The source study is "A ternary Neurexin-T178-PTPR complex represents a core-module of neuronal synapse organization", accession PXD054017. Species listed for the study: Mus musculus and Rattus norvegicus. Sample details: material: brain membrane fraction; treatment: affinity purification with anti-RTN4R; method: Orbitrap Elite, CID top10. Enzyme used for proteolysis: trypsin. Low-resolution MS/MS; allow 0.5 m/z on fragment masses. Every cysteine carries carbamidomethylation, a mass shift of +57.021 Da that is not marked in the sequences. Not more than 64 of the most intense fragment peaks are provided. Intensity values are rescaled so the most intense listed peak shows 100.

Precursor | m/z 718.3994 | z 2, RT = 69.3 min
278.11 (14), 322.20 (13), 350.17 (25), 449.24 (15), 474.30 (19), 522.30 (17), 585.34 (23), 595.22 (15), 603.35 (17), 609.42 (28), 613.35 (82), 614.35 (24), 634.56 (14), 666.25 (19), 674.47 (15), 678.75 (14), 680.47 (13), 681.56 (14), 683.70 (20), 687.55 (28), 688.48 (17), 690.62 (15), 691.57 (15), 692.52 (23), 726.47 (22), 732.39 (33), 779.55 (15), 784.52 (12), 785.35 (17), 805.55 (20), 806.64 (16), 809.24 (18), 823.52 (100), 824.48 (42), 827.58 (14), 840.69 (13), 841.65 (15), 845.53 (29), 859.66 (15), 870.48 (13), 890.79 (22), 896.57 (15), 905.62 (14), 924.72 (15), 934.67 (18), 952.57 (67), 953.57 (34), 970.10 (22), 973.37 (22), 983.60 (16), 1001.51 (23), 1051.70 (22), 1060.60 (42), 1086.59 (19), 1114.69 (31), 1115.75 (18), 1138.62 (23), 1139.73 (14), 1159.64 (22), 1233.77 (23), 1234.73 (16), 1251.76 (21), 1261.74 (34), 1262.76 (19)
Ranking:
  [Formyl]-RLSVELTSSLFR (90%)
Elemental formula: C63H106N18O20
Calculated monoisotopic mass: 1434.7831 Da
Mass error: +0.8 ppm
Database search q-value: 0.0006
Measured neutral mass: 1434.784 Da
Fragment annotation: 322.20 y(2), 522.30 y(4), 585.34 a(5), 609.42 y(5), 613.35 b(5), 614.35 b(5) iso1, 726.47 b(6), 805.55 y(7)-H2O, 823.52 y(7), 824.48 y(7) iso1, 827.58 b(7), 896.57 b(8)-H2O, 952.57 y(8), 953.57 y(8) iso1, 983.60 b(9)-H2O, 1001.51 b(9), 1051.70 y(9), 1114.69 b(10), 1115.75 b(10) iso1, 1138.62 y(10), 1139.73 y(10) iso1, 1233.77 y(11)-H2O or a(11), 1251.76 y(11), 1261.74 b(11), 1262.76 b(11) iso1